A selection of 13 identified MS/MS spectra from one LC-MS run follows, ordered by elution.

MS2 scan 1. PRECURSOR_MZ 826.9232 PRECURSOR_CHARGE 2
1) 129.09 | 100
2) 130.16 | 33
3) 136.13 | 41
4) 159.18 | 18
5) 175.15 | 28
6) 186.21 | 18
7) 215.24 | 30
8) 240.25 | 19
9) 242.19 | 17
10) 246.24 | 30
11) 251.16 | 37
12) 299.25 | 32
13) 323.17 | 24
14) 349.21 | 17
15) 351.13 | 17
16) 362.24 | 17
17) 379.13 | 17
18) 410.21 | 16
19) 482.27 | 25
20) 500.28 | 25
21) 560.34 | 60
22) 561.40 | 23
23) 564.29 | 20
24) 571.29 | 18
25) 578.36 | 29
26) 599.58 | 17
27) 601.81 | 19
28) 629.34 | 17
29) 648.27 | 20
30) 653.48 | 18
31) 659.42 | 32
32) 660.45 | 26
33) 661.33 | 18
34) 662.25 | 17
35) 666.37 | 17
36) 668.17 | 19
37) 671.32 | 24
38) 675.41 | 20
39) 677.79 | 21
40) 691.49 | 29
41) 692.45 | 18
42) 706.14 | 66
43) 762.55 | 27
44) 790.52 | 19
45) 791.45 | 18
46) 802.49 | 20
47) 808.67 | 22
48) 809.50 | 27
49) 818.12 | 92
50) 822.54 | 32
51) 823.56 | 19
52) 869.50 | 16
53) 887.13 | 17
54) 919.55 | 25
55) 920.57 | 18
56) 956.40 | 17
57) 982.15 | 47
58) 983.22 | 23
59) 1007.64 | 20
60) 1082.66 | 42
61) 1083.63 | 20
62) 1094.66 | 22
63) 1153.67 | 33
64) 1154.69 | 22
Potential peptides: {"EIKEAYEVLTDSQK": 0.99}
Precursor neutral mass: 1651.832 Da
Peaks accounted for:
129.09,y1-H2O
818.12,parent-H2O^2+
706.14,y12^2+
560.34,y5-H2O
1082.66,y9
136.13,Imm-Y
1153.67,y10
215.24,a2
691.49,y6
578.36,y5
762.55,y13^2+
919.55,y8
500.28,b4
561.40,y5-H2O isotope
1154.69,y10 isotope
1083.63,y9 isotope
790.52,y7
920.57,y8 isotope
571.29,b5
362.24,y3

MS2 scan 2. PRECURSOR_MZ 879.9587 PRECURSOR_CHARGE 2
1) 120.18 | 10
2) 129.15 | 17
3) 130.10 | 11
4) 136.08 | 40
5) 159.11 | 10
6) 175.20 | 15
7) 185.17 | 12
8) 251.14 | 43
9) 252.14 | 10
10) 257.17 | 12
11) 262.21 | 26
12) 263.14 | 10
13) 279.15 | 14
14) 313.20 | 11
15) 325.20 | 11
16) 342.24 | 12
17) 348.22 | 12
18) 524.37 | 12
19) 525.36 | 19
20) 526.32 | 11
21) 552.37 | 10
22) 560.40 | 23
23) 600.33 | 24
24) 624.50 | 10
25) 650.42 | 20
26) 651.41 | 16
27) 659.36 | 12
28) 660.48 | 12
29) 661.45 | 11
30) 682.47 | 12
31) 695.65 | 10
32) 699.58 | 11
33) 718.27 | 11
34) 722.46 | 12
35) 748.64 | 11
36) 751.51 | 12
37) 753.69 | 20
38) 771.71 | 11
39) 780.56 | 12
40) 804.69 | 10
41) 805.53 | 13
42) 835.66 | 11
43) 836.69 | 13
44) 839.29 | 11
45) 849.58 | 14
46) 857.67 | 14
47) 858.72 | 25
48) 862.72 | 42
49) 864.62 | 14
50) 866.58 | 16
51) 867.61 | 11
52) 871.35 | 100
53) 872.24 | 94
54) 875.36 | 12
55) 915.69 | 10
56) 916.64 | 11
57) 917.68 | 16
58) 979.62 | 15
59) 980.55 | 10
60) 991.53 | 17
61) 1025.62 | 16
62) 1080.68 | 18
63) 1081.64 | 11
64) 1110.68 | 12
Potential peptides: {"QAGIATHTLIASAFDSR": 0.99}
Precursor neutral mass: 1757.903 Da
Peaks accounted for:
871.35,parent-H2O^2+
262.21,y2
525.36,b6-NH3
1080.68,y10
866.58,y8
175.20,y1
979.62,y9
524.37,y4 or b6-H2O
780.56,b8 or y15^2+
342.24,a4
257.17,b3
682.47,y6
867.61,y8 isotope
1081.64,y10 isotope
695.65,y13^2+
120.18,Imm-F
980.55,y9 isotope

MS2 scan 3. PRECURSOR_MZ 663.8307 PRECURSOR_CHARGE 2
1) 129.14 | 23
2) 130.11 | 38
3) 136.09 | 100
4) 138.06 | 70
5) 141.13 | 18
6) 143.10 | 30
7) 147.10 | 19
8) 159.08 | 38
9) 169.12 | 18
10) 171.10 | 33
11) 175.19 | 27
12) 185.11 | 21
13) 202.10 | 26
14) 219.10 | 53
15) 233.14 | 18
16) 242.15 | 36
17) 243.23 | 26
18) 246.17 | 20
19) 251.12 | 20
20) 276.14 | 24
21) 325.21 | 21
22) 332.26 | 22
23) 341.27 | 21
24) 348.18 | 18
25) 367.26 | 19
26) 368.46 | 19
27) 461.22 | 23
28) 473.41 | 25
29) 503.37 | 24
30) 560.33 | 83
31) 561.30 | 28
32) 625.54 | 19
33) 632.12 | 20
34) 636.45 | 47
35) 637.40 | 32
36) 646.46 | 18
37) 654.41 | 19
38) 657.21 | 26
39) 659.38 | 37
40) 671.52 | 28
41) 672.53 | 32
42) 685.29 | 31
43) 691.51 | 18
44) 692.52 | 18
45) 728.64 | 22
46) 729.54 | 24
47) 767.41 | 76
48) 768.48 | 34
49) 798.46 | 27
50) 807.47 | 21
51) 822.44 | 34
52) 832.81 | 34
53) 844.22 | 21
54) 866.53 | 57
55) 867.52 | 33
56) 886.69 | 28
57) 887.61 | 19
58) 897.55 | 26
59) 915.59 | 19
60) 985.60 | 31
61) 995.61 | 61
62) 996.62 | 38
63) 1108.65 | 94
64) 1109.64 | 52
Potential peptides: {"AM(ox)LEVMYGAGLR": 0.99}
Precursor neutral mass: 1325.647 Da
Peaks accounted for:
136.09,Imm-Y
1108.65,y10
560.33,b5
767.41,y7
995.61,y9
866.53,y8
219.10,b2
1109.64,y10 isotope
636.45,y6
996.62,y9 isotope
768.48,y7 isotope
867.52,y8 isotope
561.30,b5 isotope
175.19,y1
473.41,y5
461.22,b4
332.26,b3
691.51,b6

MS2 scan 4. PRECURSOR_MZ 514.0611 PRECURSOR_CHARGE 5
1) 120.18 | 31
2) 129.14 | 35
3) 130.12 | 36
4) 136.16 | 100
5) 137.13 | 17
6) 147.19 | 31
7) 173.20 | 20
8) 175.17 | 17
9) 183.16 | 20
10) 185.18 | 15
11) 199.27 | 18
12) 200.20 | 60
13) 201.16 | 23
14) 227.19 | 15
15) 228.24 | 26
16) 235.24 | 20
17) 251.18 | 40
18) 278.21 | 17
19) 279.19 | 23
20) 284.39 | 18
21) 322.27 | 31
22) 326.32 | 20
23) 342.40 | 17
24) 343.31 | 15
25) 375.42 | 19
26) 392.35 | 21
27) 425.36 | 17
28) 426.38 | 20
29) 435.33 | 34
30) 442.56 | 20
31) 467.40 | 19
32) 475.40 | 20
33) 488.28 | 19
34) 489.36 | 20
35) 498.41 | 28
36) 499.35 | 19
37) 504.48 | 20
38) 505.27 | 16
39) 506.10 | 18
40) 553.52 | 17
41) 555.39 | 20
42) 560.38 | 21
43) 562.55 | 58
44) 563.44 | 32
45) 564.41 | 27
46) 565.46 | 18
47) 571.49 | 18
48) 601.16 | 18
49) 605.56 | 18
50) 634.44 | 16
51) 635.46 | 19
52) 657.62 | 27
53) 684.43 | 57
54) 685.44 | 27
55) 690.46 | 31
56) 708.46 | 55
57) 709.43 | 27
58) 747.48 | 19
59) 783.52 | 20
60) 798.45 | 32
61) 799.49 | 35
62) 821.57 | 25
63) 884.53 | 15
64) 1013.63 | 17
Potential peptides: {"LHALESGIQVDYVQETVEEHAAK": 0.99}
Precursor neutral mass: 2565.269 Da
Peaks accounted for:
136.16,Imm-Y
200.20,y2-H2O
684.43,y6
708.46,b7
251.18,b2
130.12,y1-NH3
129.14,y1-H2O
435.33,b4
322.27,b3
690.46,b7-H2O
147.19,y1
685.44,y6 isotope
709.43,b7 isotope
821.57,b8
392.35,y7^2+
783.52,y7
555.39,y5
326.32,b6^2+
426.38,y4
475.40,b9^2+
571.49,y10^2+
1013.63,y9
278.21,y5^2+
884.53,y8

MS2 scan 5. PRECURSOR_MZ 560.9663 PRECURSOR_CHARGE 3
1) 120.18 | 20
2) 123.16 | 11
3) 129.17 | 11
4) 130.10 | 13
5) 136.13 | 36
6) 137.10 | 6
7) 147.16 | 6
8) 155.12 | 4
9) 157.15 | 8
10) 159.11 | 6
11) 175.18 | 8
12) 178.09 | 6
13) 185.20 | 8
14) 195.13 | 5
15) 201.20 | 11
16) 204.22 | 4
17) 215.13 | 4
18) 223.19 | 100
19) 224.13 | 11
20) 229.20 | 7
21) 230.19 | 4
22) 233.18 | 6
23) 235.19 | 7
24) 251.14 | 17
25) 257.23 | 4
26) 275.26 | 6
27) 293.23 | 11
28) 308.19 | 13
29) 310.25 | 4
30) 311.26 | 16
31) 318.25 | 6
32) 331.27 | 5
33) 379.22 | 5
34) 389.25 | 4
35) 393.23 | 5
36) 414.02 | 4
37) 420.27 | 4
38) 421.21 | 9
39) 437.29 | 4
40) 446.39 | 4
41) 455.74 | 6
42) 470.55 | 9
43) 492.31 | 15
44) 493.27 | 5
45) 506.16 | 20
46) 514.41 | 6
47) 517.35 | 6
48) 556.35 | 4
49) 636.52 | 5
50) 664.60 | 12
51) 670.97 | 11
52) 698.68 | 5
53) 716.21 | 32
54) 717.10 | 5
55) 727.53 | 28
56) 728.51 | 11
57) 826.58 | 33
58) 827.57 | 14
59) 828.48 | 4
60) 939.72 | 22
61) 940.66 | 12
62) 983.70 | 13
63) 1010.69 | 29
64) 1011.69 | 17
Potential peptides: {"SYCGFIAIVGRPNVGK": 0.90}
Precursor neutral mass: 1679.877 Da
Peaks accounted for:
223.19,a2
136.13,Imm-Y
826.58,y8
716.21,y14^2+
1010.69,y10
727.53,y7
939.72,y9
506.16,y10^2+ or b10^2+
120.18,Imm-F
251.14,b2
1011.69,y10 isotope
827.57,y8 isotope
130.10,y1-NH3
664.60,y13^2+
940.66,y9 isotope
129.17,y1-H2O
728.51,y7 isotope
470.55,y9^2+
147.16,y1
233.18,b2-H2O
514.41,y5
393.23,b4-H2O
204.22,y2
414.02,y8^2+

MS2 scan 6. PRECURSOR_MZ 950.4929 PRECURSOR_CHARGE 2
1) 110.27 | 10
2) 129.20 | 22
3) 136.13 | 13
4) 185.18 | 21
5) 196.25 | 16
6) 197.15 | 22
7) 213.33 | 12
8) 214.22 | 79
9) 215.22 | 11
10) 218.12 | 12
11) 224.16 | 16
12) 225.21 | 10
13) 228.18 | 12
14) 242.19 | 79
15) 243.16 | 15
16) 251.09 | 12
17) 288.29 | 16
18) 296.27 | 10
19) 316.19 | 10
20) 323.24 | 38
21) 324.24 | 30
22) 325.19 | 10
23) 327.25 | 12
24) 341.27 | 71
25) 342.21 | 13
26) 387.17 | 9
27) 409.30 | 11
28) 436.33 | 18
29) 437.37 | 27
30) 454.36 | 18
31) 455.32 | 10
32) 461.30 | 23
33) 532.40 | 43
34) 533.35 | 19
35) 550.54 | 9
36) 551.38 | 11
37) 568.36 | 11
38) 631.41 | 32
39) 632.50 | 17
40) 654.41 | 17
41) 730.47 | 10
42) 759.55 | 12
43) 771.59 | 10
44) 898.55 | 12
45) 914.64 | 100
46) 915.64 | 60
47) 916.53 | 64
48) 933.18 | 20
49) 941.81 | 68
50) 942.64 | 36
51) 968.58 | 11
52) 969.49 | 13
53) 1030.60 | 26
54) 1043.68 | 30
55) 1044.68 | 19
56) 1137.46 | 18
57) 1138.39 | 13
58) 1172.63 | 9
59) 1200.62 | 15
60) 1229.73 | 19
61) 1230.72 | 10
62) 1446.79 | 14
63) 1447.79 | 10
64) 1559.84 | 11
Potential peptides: {"QIVLNCGEEPSVVANTVK": 0.90}
Precursor neutral mass: 1898.971 Da
Peaks accounted for:
914.64,y9
214.22,a2
242.19,b2
341.27,b3
941.81,parent-H2O^2+
915.64,y9 isotope
532.40,y5
323.24,b3-H2O
631.41,y6
1043.68,y10
437.37,b4-NH3
461.30,y4
129.20,y1-H2O
533.35,y5 isotope
1044.68,y10 isotope
1229.73,y12
454.36,b4
436.33,b4-H2O
632.50,y6 isotope
654.41,b6-NH3
224.16,b2-H2O
1446.79,y14
969.49,b9-NH3
228.18,y2-H2O
551.38,b5-NH3
568.36,b5
1559.84,y15
968.58,b9-H2O
1230.72,y12 isotope
730.47,y7
1447.79,y14 isotope
771.59,y15-H2O^2+
1172.63,y11

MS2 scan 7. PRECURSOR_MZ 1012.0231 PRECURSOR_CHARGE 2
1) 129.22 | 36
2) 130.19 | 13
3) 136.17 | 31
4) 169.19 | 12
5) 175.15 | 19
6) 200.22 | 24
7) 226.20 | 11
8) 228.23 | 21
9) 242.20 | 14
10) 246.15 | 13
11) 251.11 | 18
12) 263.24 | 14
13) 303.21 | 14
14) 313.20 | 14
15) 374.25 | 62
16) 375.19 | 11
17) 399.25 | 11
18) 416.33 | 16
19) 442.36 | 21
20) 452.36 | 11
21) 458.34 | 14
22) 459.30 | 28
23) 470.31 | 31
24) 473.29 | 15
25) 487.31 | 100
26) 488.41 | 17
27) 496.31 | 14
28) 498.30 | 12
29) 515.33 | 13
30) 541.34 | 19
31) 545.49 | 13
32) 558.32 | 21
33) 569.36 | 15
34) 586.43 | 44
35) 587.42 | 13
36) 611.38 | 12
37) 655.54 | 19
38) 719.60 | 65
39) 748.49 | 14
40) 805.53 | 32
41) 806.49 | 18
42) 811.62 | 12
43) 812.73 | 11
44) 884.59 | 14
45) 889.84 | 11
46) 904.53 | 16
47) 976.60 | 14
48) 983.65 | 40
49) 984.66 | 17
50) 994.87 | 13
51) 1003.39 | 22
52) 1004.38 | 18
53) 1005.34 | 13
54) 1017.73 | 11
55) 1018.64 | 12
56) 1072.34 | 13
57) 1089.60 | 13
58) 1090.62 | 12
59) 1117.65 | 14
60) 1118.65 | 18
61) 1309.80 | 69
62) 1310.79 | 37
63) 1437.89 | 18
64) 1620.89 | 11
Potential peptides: {"ACAQLVKPGGDVFFSTLNR": 0.90}
Precursor neutral mass: 2022.032 Da
Peaks accounted for:
487.31,b5
1309.80,y12
719.60,y13^2+
374.25,b4
586.43,b6
983.65,y8
1310.79,y12 isotope
470.31,b5-NH3
459.30,a5
1003.39,parent-H2O^2+
558.32,a6
228.23,b3-H2O
655.54,y12^2+
175.15,b2 or y1
1437.89,y13
488.41,b5 isotope
984.66,y8 isotope
569.36,b6-NH3
884.59,y7
976.60,y18^2+
587.42,b6 isotope
246.15,b3
811.62,b8
375.19,b4 isotope
889.84,y16^2+

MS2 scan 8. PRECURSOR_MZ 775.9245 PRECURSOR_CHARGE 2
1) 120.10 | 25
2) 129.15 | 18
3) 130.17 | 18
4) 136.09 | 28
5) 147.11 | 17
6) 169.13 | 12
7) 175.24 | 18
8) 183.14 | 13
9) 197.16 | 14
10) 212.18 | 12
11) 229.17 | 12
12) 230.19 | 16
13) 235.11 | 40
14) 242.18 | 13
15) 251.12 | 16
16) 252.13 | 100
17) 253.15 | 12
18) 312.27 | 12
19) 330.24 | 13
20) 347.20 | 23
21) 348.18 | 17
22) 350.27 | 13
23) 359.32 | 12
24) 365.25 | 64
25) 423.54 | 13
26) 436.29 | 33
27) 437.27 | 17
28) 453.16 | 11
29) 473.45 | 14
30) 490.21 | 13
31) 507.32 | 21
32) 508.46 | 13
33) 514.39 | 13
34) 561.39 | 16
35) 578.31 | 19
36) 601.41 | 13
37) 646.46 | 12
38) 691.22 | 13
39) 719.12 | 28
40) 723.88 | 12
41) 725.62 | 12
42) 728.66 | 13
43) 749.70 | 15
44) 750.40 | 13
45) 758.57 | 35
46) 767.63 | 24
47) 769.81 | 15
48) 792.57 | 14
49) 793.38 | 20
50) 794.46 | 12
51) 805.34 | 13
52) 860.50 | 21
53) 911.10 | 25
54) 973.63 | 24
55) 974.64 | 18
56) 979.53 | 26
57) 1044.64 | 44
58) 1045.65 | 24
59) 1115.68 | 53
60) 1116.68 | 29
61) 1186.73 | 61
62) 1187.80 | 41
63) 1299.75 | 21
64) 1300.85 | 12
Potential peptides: {"NHLAAAICNELLLR": 0.90}
Precursor neutral mass: 1549.834 Da
Peaks accounted for:
252.13,b2
365.25,b3
1186.73,y11
1115.68,y10
1044.64,y9
1187.80,y11 isotope
235.11,b2-NH3
436.29,b4
1116.68,y10 isotope
719.12,y13^2+
973.63,y8
1045.65,y9 isotope
347.20,b3-H2O
860.50,y7
1299.75,y12
507.32,b5
578.31,b6
175.24,y1
974.64,y8 isotope
561.39,b6-NH3
490.21,b5-NH3
514.39,y4
1300.85,y12 isotope

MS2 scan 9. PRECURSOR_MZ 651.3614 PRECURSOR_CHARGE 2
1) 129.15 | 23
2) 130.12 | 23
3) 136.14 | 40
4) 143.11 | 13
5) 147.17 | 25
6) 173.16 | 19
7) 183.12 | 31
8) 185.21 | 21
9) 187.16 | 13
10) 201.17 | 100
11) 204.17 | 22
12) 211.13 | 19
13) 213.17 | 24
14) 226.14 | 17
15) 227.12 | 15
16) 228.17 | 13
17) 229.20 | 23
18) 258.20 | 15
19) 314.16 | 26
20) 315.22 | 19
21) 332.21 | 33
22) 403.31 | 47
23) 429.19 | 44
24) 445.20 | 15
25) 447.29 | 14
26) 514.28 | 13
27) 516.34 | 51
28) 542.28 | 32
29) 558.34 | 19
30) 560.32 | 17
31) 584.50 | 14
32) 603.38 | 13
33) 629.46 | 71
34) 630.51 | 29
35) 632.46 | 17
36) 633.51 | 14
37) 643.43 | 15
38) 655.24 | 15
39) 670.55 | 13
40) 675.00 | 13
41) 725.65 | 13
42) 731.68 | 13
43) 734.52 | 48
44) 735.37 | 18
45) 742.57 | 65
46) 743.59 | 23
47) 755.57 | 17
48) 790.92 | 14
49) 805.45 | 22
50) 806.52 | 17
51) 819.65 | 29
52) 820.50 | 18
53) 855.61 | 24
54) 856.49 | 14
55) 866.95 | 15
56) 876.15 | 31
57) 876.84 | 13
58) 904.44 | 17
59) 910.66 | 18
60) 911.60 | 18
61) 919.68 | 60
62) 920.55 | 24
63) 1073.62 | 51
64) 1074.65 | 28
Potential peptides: {"EVCDLLLLAQGK": 0.90}
Precursor neutral mass: 1300.708 Da
Peaks accounted for:
201.17,a2
629.46,y6
742.57,y7
1073.62,y10
516.34,y5
403.31,y4
429.19,b4-H2O
332.21,y3 or b3
542.28,b5-H2O
630.51,y6 isotope
1074.65,y10 isotope
314.16,b3-H2O
147.17,y1
855.61,y8
130.12,y1-NH3
743.59,y7 isotope
229.20,b2
129.15,y1-H2O
204.17,y2
211.13,b2-H2O
560.32,b5
856.49,y8 isotope
447.29,b4
187.16,y2-NH3

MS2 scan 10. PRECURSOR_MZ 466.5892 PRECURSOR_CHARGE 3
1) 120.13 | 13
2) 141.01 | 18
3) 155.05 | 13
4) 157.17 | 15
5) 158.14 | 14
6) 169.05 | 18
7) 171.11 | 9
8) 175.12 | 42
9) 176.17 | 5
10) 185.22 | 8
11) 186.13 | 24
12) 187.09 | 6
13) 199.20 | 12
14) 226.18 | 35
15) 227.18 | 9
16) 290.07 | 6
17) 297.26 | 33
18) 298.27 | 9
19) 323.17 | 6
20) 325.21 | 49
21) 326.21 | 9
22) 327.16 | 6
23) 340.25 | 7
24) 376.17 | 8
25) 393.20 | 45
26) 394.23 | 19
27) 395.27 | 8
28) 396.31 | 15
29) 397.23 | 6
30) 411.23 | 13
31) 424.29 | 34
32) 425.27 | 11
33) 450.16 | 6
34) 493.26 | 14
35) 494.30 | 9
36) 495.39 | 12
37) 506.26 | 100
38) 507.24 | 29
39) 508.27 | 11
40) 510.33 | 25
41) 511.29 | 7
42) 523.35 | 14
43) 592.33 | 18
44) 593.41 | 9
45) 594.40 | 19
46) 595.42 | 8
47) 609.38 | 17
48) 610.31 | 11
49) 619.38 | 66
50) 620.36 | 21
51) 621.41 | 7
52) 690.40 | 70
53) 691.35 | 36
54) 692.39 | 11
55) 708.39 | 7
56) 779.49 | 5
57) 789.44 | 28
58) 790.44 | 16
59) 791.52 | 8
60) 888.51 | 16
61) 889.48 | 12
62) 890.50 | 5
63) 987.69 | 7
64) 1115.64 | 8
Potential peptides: {"ANPGAVVVAIICDR": 0.90}
Precursor neutral mass: 1396.746 Da
Peaks accounted for:
506.26,y4
690.40,y6
619.38,y5
393.20,y3
175.12,y1
691.35,y6 isotope
507.24,y4 isotope
789.44,y7
510.33,b6
186.13,b2
620.36,y5 isotope
169.05,b2-NH3
592.33,b7-NH3
609.38,b7
888.51,y8
790.44,y7 isotope
157.17,y1-H2O
493.26,b6-NH3
411.23,b5
889.48,y8 isotope
593.41,b7-NH3 isotope
1115.64,y11
376.17,y3-NH3
511.29,b6 isotope
708.39,b8
340.25,b4
323.17,b4-NH3
290.07,y2
779.49,b9

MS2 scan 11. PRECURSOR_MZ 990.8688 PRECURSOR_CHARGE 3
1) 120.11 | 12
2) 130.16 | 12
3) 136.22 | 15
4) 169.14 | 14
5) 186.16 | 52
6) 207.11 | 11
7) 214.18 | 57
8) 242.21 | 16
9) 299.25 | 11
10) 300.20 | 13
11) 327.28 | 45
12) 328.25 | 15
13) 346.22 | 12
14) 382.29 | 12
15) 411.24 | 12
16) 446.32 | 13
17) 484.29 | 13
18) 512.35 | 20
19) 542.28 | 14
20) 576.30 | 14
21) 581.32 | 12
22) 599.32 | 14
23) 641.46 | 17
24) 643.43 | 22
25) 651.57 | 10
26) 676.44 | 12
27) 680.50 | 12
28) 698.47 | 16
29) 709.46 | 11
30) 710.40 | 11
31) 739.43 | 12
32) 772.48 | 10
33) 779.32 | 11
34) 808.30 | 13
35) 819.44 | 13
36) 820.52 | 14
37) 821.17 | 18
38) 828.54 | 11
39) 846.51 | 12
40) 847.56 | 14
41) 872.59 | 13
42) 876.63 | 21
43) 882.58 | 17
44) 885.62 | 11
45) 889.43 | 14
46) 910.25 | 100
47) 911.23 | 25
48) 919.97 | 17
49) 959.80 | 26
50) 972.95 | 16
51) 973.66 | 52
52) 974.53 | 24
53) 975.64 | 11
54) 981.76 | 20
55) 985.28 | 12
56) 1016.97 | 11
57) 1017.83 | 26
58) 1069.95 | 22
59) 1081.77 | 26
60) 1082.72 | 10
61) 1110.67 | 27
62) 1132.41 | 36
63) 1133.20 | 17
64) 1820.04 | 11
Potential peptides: {"NVLQGPVTEDVPASVLQLHPSLMVIADK": 0.90}
Precursor neutral mass: 2969.585 Da
Peaks accounted for:
910.25,y17^2+
214.18,b2
973.66,y9
186.16,a2
327.28,b3
1132.41,y21^2+
1110.67,y10
1081.77,y20^2+
959.80,y18^2+
974.53,y9 isotope
876.63,y8
512.35,b5
919.97,y26^3+
882.58,y25^3+
820.52,y23^3+
446.32,y4
985.28,parent-H2O^3+
676.44,y6
680.50,a7
130.16,y1-NH3
1016.97,y19^2+
299.25,a3
772.48,y7-NH3

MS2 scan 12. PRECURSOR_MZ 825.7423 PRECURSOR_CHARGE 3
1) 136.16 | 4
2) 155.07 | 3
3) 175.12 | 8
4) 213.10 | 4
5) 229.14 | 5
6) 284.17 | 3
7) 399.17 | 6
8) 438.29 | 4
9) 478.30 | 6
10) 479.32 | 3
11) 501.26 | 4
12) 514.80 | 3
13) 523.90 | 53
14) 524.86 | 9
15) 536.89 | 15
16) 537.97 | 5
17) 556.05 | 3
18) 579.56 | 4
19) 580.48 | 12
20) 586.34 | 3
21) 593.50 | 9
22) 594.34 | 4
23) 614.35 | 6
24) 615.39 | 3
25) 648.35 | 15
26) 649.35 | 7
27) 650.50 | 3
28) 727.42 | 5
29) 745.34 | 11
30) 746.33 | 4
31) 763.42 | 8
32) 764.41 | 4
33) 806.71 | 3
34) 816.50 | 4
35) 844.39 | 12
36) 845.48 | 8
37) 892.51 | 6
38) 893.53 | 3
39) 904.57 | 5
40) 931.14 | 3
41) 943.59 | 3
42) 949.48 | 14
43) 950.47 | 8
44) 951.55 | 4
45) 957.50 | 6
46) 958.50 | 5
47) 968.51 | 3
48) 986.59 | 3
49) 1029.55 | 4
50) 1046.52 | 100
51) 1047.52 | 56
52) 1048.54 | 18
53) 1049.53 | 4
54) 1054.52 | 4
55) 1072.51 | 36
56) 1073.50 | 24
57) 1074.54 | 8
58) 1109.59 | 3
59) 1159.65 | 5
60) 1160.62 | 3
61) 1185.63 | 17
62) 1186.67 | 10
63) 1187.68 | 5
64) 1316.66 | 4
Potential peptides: {"ESFHLMVLDLMLPGEDGLSICR": 0.90}
Precursor neutral mass: 2474.205 Da
Peaks accounted for:
1046.52,y10
1047.52,y10 isotope
523.90,y10^2+
1072.51,b9
1073.50,b9 isotope
1185.63,b10
648.35,y6
536.89,b9^2+
949.48,y9
844.39,b7
580.48,y11^2+
745.34,b6
1186.67,b10 isotope
593.50,b10^2+
950.47,y9 isotope
175.12,y1
763.42,y7
845.48,b7 isotope
649.35,y6 isotope
957.50,b8
478.30,y4
614.35,b5
892.51,y8
958.50,b8 isotope
1159.65,y11
727.42,b6-H2O
1316.66,b11
501.26,b4
1054.52,b9-H2O
764.41,y7 isotope
1029.55,y10-NH3
893.53,y8 isotope
1160.62,y11 isotope
586.34,a5

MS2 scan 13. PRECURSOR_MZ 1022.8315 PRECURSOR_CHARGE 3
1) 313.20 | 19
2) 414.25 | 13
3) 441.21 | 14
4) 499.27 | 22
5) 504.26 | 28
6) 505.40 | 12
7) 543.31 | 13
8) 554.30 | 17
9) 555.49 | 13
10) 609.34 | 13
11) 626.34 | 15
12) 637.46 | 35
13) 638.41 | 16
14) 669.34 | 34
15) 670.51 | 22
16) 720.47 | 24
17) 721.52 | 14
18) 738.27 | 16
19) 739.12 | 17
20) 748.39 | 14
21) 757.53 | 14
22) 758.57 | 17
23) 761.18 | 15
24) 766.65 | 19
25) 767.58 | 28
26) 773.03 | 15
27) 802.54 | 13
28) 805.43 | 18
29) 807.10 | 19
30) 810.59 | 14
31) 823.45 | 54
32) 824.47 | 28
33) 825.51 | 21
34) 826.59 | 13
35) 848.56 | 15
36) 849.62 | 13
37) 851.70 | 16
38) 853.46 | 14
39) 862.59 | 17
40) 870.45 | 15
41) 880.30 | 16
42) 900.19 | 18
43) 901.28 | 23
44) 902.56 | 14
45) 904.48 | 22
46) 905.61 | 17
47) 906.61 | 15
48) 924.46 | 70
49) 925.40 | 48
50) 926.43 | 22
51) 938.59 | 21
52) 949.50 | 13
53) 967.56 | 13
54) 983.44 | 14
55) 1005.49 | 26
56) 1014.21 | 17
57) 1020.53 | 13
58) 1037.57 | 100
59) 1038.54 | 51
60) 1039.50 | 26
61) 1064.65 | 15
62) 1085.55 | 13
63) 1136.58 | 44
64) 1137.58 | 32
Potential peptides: {"LGAALGADPATFMGMAGLGDLVLTCTDNQSR": 0.90}
Precursor neutral mass: 3065.473 Da
Peaks accounted for:
1037.57,y9
924.46,y8
823.45,y7
1038.54,y9 isotope
925.40,y8 isotope
1136.58,y10
637.46,b14^2+
669.34,b8
1137.58,y10 isotope
504.26,y4
824.47,y7 isotope
720.47,y6
938.59,b11
313.20,b4
805.43,y7-H2O
721.52,y6 isotope
1085.55,b12
1020.53,y9-NH3
505.40,y4 isotope

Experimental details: The sample was digested using trypsin. How were the spectra acquired? On Orbitrap Fusion, using HCD. Expect fragment mass errors of up to 0.5 m/z.